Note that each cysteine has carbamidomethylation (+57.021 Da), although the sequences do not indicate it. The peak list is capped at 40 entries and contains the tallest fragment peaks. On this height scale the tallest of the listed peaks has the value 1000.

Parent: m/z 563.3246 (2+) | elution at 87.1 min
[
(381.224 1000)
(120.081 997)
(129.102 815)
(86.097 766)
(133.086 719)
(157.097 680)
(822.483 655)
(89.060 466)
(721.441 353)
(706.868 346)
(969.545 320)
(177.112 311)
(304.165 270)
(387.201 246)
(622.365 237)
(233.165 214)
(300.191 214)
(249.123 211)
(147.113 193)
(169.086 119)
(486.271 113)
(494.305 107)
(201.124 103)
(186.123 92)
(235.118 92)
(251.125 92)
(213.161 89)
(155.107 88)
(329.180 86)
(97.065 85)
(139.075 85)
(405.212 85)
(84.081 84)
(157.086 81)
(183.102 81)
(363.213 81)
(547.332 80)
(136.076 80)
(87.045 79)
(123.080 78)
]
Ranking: {"[Carbamyl]-LFTVQIPHK": "secure, 99%"}
Modifications: carbamylation on the N-terminus; Precursor mass error: +0.4 ppm; Matched intensity: 69%; Protein's organism: Homo sapiens; Order taken from the database: P7-H8
Assigned peaks: 147.113 (y1 +K); 381.224 (y3 +PH); 494.305 (y4 +I); 622.365 (y5 +Q); 721.441 (y6 +V); 822.483 (y7 +T); 969.545 (y8 +F); 157.097 (b1 +[Carbamyl]-L); 304.165 (b2 +F); 405.212 (b3 +T); 363.213 (y3-H2O); 387.201 (b3-H2O); 486.271 (b4-H2O); 129.102 (a1); 201.124 (int. TV); 235.118 (int. PH); 249.123 (int. FT); 329.180 (int. TVQ); 84.081 (imm(K-NH3)); 86.097 (imm(L/I)); 120.081 (imm(F))

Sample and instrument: Sample origin: Homo sapiens. The sample: strain: U2OS; extract: His10-SUMO-2 conjugate purification (denaturing). Proteolytic enzyme: trypsin. The experiment used HCD for fragmentation.